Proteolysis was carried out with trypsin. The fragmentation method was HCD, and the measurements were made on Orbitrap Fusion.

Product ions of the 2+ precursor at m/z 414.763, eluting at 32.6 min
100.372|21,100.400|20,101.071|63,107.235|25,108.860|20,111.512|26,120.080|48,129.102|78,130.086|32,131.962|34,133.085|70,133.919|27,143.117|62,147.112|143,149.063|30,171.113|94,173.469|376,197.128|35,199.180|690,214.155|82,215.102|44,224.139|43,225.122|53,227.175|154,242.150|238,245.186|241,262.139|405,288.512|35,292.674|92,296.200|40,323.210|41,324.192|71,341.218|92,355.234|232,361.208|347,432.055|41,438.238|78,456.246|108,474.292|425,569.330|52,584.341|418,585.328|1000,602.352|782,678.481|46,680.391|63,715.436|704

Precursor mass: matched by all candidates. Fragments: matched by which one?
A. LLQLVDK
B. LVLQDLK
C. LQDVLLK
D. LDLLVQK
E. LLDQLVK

Result: A, LLQLVDK. Looking at matched b and y ions, we get 8 for A, 3 for B, 5 for C, 2 for D and 4 for E.

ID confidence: 99%
Peak identities:
147.112,y1
262.139,y2
361.208,y3
474.292,y4
602.352,y5
715.436,y6
227.175,b2
355.234,b3
129.102,y1-H2O
130.086,y1-NH3
584.341,y5-H2O
585.328,y5-NH3
292.674,y5-H2O^2
199.180,a2
214.155,internal-LQ-CO
215.102,internal-VD
242.150,internal-LQ
341.218,internal-QLV
456.246,internal-QLVD
101.071,Q immonium